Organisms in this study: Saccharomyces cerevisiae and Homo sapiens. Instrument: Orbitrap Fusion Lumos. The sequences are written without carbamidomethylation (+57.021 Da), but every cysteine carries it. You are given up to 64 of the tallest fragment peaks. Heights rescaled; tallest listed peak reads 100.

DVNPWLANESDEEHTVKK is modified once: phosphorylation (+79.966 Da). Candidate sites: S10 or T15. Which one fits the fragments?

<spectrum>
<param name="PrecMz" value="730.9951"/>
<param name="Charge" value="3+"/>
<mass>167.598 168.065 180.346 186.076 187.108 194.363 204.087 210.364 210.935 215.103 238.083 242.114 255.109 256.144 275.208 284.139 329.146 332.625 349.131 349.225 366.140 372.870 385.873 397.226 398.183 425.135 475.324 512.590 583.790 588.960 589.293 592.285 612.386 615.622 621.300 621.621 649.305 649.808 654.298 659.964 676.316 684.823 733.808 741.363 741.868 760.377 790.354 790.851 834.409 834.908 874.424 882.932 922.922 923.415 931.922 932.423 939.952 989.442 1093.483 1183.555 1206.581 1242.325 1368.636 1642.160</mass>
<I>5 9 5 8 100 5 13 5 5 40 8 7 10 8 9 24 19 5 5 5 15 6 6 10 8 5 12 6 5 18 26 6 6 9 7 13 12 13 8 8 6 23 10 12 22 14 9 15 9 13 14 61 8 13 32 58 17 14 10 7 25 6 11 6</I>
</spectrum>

Agreement with y4 at 475.324 and y5 at 612.386 is found for S10 but not for T15. The site turns out to be S10: DVNPWLANES[Phospho]DEEHTVKK.

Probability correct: 0.99
Assignments: 275.208 = y2, 475.324 = y4, 612.386 = y5, 733.808 = y12^2, 790.354 = y13^2, 931.922 = y15^2, 621.621 = y15^3, 215.103 = b2, 329.146 = b3, 1183.555 = y10-H3PO4, 592.285 = y10-H3PO4^2, 649.305 = y11-H3PO4^2, 1368.636 = y12-H3PO4, 684.823 = y12-H3PO4^2, 741.363 = y13-H3PO4^2, 834.409 = y14-H3PO4^2, 882.932 = y15-H3PO4^2, 922.922 = y15-H2O^2, 923.415 = y15-NH3^2, 939.952 = y16-H3PO4^2, 187.108 = a2, 256.144 = PW-CO internal, 284.139 = PW internal, 397.226 = PWL internal, 398.183 = NPW internal, 649.808 = y11-H3PO4^2 isotope, 741.868 = y13-H3PO4^2 isotope, 790.851 = y13^2 isotope, 834.908 = y14-H3PO4^2 isotope, 932.423 = y15^2 isotope